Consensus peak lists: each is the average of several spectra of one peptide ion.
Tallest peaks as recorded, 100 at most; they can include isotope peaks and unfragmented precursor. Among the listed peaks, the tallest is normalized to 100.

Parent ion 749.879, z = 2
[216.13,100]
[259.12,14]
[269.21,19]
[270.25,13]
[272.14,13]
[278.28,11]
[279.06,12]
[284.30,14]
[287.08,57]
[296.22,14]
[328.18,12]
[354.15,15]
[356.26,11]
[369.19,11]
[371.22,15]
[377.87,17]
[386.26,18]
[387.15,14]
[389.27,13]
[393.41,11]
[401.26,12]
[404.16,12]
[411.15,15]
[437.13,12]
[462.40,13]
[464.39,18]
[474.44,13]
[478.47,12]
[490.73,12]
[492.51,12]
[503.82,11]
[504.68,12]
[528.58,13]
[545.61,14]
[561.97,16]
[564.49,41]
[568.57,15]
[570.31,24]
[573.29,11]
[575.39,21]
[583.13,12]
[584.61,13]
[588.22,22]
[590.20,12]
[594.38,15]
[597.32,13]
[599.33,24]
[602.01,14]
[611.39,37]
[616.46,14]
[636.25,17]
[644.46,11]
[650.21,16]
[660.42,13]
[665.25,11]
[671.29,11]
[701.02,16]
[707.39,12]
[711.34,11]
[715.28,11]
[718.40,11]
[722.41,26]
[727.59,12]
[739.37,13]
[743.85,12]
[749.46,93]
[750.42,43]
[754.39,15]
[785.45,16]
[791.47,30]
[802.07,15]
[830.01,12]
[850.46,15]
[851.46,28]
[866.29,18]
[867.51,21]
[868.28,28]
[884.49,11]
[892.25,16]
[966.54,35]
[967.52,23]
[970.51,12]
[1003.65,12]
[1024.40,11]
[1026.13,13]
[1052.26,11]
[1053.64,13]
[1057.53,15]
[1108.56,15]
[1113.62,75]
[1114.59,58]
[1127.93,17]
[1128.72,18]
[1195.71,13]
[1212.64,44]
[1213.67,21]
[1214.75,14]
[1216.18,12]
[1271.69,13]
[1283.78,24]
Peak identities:
  216.13 b2
  259.12 a3
  269.21 b3-H2O
  278.28 y2
  287.08 b3
  369.19 b4-NH3
  386.26 b4
  464.39 y3
  594.38 y4-NH3
  611.39 y4
  722.41 y5-NH3
  739.37 y5
  850.46 y6-NH3
  867.51 y6
  966.54 y7
  967.52 y7+i
  1113.62 y8
  1114.59 y8+i
  1212.64 y9
  1213.67 y9+i
  1283.78 y10
Candidate: NTAVFVQQFWMK
Probability correct: 99%
Close rivals: none
Formula: C71H103N17O17S
Share of listed intensity explained: 34%
Cleavages seen: 9 of 11
Taxon: Escherichia coli

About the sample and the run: Organism of origin: Escherichia coli. Fragmentation | HCD. Fragment tolerance: 0.5 m/z.